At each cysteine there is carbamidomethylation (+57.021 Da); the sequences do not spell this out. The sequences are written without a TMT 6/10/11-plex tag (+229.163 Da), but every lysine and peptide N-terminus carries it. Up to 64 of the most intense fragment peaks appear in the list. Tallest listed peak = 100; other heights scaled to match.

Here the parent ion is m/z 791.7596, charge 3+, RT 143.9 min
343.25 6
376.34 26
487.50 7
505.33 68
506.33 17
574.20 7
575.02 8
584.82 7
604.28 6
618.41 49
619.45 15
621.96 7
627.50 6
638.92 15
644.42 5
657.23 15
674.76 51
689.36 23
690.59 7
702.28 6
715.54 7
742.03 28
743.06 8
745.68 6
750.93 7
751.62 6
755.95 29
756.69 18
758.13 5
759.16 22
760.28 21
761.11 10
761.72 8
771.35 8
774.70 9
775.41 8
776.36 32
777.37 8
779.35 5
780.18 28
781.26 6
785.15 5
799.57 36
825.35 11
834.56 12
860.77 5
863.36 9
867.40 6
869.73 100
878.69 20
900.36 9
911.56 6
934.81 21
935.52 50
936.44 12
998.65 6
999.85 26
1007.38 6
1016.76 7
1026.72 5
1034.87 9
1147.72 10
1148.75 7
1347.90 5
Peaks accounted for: y1 = 376.34; y2 = 505.33; y3 = 618.41; y4 = 689.36; y5 = 776.36; y6 = 863.36; y7 = 1026.72; b1 = 343.25; b8 = 1147.72; b9 2+ = 638.92; b10 = 1347.90; b10 2+ = 674.76; b11 2+ = 755.95; b12 2+ = 799.57; b14 2+ = 878.69; b15 2+ = 934.81; b16 2+ = 999.85; b14-H2O 2+ = 869.73; y2 13C = 506.33; y3 13C = 619.45; y5 13C = 777.37; b8 13C = 1148.75
Candidate sequences:
1. ITQFEEGIEAYSSAIEK [very strong, 99%]
Molecular formula: C101[13C]8H171N21[15N]2O35
Calculated mass: 2372.2517 Da
Mass error: +2.2 ppm
Bond coverage: 10 of 16
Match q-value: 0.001
Source protein: Intraflagellar Transport Protein 20 (PAPYR_623, A0ABQ8UU25)
Protein positions: 40-56
Organism: Paratrimastix pyriformis

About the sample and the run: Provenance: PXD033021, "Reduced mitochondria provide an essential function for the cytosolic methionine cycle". This sample is of Paratrimastix pyriformis origin. Cleaved with trypsin. Acquisition: CID on Orbitrap Fusion. Fragment m/z values are accurate only to about 0.5.